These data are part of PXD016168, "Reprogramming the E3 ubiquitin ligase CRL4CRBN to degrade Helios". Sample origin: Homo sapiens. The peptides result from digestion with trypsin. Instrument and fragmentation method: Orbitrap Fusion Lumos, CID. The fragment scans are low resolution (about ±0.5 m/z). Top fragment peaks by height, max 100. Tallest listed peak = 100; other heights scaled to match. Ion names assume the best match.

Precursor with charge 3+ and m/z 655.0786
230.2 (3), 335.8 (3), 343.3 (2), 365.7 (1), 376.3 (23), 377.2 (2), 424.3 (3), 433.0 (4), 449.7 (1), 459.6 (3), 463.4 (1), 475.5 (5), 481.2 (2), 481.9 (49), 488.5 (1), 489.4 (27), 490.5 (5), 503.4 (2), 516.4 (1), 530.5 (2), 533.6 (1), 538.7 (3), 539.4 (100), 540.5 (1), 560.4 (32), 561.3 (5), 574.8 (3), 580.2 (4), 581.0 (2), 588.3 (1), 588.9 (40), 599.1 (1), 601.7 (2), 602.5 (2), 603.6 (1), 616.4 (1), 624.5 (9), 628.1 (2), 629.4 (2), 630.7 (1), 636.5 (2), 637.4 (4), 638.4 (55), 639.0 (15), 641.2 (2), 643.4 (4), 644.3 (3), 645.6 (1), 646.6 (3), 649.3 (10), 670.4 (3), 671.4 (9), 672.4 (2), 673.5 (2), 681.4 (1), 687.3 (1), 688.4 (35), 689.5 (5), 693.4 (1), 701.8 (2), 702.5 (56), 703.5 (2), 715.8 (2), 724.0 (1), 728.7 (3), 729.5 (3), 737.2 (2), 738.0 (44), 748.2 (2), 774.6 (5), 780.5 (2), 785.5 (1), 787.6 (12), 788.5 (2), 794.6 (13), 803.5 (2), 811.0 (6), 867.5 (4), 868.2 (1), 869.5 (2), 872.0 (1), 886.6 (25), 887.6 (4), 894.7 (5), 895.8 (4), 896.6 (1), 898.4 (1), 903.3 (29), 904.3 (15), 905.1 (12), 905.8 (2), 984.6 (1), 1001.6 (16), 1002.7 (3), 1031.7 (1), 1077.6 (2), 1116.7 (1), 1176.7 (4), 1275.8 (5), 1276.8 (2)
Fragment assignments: 376.3 y1 | 377.2 y1 isotope | 424.3 b3++ | 481.9 b4++ | 489.4 y2 | 490.5 y2 isotope | 539.4 b5++ | 560.4 y3 | 561.3 y3 isotope | 588.9 b6++ | 638.4 b7++ | 649.3 precursor-H2O+++ | 671.4 y4-NH3 | 688.4 y4 | 689.5 y4 isotope | 702.5 b8++ | 738.0 b9++ | 787.6 y5 | 788.5 y5 isotope | 794.6 b10++ | 811.0 y10++ | 886.6 y6 | 887.6 y6 isotope | 1001.6 y7 | 1002.7 y7 isotope | 1077.6 b5 | 1176.7 b6 | 1275.8 b7 | 1276.8 b7 isotope
Putative peptide: [TMT6plex]-IK[TMT6plex]FDDVVQAIK[TMT6plex]
Confidence: 98%
Other possibilities: none
Mods: a TMT 6/10/11-plex tag on the N-terminus, a TMT 6/10/11-plex tag on K2 and a TMT 6/10/11-plex tag on K11
Elemental formula: C83[13C]12H158N17[15N]3O23
Bond coverage: 9 of 10
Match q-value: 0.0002
Protein's organism: Homo sapiens
Measured neutral mass: 1962.214 Da
Residues the ladder does not order: K2-F3